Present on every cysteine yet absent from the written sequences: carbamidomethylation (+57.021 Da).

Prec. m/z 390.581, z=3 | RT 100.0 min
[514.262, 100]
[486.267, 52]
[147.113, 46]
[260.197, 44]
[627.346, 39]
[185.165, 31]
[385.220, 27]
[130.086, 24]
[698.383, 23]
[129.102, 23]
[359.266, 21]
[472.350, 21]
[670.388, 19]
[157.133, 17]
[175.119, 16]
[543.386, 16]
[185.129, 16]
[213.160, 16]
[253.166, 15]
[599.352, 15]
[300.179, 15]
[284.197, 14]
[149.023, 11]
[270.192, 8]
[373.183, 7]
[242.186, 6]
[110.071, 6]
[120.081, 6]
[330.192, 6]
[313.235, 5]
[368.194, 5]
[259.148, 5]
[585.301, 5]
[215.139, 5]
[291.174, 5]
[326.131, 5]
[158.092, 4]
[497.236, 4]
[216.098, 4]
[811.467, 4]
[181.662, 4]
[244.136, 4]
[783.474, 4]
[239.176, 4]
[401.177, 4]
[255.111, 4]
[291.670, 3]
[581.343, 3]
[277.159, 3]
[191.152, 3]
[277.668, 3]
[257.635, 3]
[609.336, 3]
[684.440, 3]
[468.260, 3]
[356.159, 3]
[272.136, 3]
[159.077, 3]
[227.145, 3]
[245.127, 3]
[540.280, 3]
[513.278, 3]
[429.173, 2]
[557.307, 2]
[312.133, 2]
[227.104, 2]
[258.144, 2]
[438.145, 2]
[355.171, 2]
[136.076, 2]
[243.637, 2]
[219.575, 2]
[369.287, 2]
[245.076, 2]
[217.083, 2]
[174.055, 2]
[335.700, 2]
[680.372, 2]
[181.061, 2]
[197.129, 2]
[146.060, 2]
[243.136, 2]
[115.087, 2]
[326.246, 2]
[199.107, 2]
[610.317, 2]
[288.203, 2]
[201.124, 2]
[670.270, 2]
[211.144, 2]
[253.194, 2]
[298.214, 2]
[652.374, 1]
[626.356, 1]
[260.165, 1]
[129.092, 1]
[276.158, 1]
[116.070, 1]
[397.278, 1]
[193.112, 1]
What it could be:
* LRDELALVIK (99%)
Modified residues: none
Chemical formula: C53H96N14O15
Calculated mass: 1168.7180 Da
Intensity explained: 76%
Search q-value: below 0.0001
Source protein: Putative acyl-[acyl-carrier-protein] desaturase DesA1 (desA1, P9WNZ7)
Protein positions: 285-294
Organism: Mycobacterium tuberculosis
Neutral mass: 1168.721 Da
Annotated peaks: [(129.102, "y1-H2O"), (130.086, "y1-NH3"), (147.113, "y1"), (157.133, "int. LA-CO"), (185.129, "int. LA"), (185.165, "int. LV-CO"), (193.112, "b3++"), (213.160, "int. LV"), (215.139, "int. EL-CO"), (217.083, "int. DE-CO"), (242.186, "y2-H2O"), (243.136, "int. EL"), (245.076, "int. DE"), (253.166, "b2-NH3"), (257.635, "b4++"), (260.197, "y2"), (270.192, "b2"), (272.136, "int. RD"), (284.197, "int. ALV"), (298.214, "int. LAL"), (326.246, "int. LVI"), (359.266, "y3"), (368.194, "b3-NH3"), (385.220, "b3"), (397.278, "int. LALV"), (401.177, "int. RDE"), (472.350, "y4"), (486.267, "a4"), (497.236, "b4-NH3"), (514.262, "b4"), (543.386, "y5"), (599.352, "a5"), (609.336, "b5-H2O"), (610.317, "b5-NH3"), (627.346, "b5"), (670.388, "a6"), (680.372, "b6-H2O"), (698.383, "b6"), (783.474, "a7"), (811.467, "b7")]

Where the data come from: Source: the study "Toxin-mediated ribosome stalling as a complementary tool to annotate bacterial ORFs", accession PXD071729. The material is from Mycobacterium tuberculosis H37Rv. Proteins were subjected to digestion with trypsin. Instrument used: Orbitrap Eclipse.